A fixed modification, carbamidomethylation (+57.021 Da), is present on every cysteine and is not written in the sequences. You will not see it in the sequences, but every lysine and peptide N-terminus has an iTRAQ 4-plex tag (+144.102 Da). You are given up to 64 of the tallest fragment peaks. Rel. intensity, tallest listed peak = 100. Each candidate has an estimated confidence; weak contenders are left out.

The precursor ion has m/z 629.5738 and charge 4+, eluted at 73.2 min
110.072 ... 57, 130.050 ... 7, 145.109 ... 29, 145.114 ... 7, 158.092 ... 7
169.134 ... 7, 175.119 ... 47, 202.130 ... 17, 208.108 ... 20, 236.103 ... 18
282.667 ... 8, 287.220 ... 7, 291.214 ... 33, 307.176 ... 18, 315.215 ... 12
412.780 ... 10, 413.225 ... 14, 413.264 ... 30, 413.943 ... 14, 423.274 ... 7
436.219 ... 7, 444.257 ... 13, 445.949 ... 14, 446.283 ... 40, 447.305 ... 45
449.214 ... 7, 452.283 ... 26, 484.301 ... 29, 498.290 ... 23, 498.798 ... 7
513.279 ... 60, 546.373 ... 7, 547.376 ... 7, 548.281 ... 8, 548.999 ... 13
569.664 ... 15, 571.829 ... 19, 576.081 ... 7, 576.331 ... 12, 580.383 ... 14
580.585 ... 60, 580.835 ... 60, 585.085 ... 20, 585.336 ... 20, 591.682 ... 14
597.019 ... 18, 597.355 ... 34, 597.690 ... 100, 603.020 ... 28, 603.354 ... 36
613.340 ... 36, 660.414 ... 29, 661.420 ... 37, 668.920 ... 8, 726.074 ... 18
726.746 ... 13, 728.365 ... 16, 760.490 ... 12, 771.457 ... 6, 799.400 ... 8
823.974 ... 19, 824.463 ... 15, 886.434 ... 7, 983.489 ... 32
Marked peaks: 513.279 is b4-H3PO4+ | 110.072 is Imm-H | 175.119 is y1+ | 613.340 is y5+ | 983.489 is y9+ | 145.109 is whole tag | 307.176 is y5++ | 202.130 is b1+ | 728.365 is y6+ | 413.225 is y3+ | 444.257 is b3+ | 315.215 is b2+ | 799.400 is y7+ | 287.220 is a2+ | 886.434 is y8+ | 158.092 is y1-NH3+
Match: GLES[Phospho]PLKKS[Phospho]PSADSIHTR [almost certain, 99%]
Mods: phosphorylation on S4 and phosphorylation on S9 | Elemental formula: C94[13C]9H177N28[15N]3O37P2 | Monoisotopic mass: 2514.2610 Da | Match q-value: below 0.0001

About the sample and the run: Taxonomy: Mus musculus. The sample: material: primary astrocytes; extract: singly phosphorylated peptides; fraction: 2. Cleaved with trypsin. Measured on Q Exactive.